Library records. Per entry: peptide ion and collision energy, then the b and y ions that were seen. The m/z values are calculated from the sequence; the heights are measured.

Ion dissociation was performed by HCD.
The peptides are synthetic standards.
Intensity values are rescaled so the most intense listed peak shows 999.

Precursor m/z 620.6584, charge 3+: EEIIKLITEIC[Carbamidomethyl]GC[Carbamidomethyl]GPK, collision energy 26
147.113	10	y1
244.166	30	y2
259.092	130	b2
301.187	50	y3
339.639	180	y6^2+
372.177	40	b3
396.181	160	y7^2+
461.218	30	y4
511.226	70	y9^2+
518.239	370	y5
535.311	10	b9^2+
678.270	999	y6
688.357	190	y12^2+
726.440	40	b6
744.899	170	y13^2+
791.354	400	y7
801.441	210	y14^2+
839.524	40	b7
865.963	30	y15^2+
920.396	150	y8
940.571	20	b8
1021.444	160	y9
1069.614	70	b9
1134.528	40	y10
1182.698	10	b10
1247.612	30	y11

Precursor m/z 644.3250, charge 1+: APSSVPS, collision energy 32
169.097	254	b2
203.103	999	y2
256.129	356	b3
302.171	102	y3
343.161	508	b4
442.230	999	b5

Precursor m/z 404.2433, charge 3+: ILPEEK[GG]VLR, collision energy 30
175.119	160	y1
227.175	140	b2
288.203	130	y2
387.271	110	y3
492.777	999	y7^2+
549.319	20	y8^2+
629.409	120	y4
758.452	350	y5
887.495	410	y6
984.547	20	y7

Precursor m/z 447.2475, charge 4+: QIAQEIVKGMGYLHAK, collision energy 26
147.113	185	y1
178.108	55	y3^2+
218.150	130	y2
234.650	55	y4^2+
242.150	37	b2
335.516	111	y9^3+
344.692	55	y6^2+
355.209	333	y3
406.234	148	y11^3+
410.213	37	y7^2+
468.293	351	y4
502.771	537	y9^2+
515.613	185	y14^3+
547.292	111	b15^3+
552.305	647	y10^2+
608.847	333	y11^2+
631.356	37	y5
673.368	999	y12^2+
688.378	278	y6
737.398	37	y13^2+
772.916	37	y14^2+
819.418	37	y7
876.440	351	y8
1004.535	55	y9

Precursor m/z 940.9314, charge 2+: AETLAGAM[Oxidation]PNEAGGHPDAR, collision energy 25
175.119	40	y1
246.156	300	y2
302.135	120	b3
458.236	370	y4
486.256	90	b5
543.277	40	b6
614.314	140	b7
634.278	80	y12^2+
652.316	50	y6
669.796	40	y13^2+
698.307	230	y14^2+
709.338	80	y7
733.826	260	y15^2+
761.350	130	b8
780.375	110	y8
790.368	90	y16^2+
840.892	170	y17^2+
909.417	150	y9
1120.513	999	y11
1267.548	190	y12
1338.586	80	y13
1395.607	340	y14
1423.627	200	b15
1466.644	140	y15
1635.707	130	b17

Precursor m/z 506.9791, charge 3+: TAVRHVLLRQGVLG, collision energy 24
173.092	30	b2
189.123	170	y2
283.164	20	b5^2+
332.698	80	b6^2+
389.240	60	b7^2+
445.782	10	b8^2+
523.833	20	b9^2+
565.320	60	b5
616.373	80	b11^2+
629.373	20	y6
664.389	20	b6
665.907	999	b12^2+
673.923	80	y12^2+
709.441	30	y13^2+
722.449	110	b13^2+
742.457	50	y7
855.541	40	y8

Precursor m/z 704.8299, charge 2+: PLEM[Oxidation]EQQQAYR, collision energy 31
175.119	400	y1
211.144	999	b2
338.182	460	y2
340.187	619	b3
409.219	549	y3
537.278	380	y4
656.304	220	y10^2+
665.337	769	y5
744.323	160	b6
793.395	659	y6
922.438	829	y7
1069.473	669	y8
1198.516	719	y9
1311.600	190	y10

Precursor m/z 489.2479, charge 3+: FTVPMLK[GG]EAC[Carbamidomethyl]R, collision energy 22
175.119	20	y1
249.123	140	b2
335.150	20	y2
348.192	10	b3
389.187	80	y5^2+
406.187	60	y3
445.245	10	b4
445.729	40	y6^2+
511.250	20	y7^2+
535.229	120	y4
559.776	999	y8^2+
576.285	20	b5
609.310	529	y9^2+
659.834	70	y10^2+
689.369	20	b6
777.367	30	y5
890.451	20	y6
1118.545	20	y8

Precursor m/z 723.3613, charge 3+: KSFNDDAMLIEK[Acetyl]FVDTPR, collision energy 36
175.119	260	y1
272.172	380	y2
373.219	669	y3
488.246	470	y4
587.315	589	y5
592.273	60	b5
707.299	70	b6
734.383	999	y6
778.337	240	b7
904.489	539	y7
909.377	689	b8
1022.461	599	b9
1033.531	719	y8
1135.545	170	b10
1146.615	210	y9
1264.588	120	b11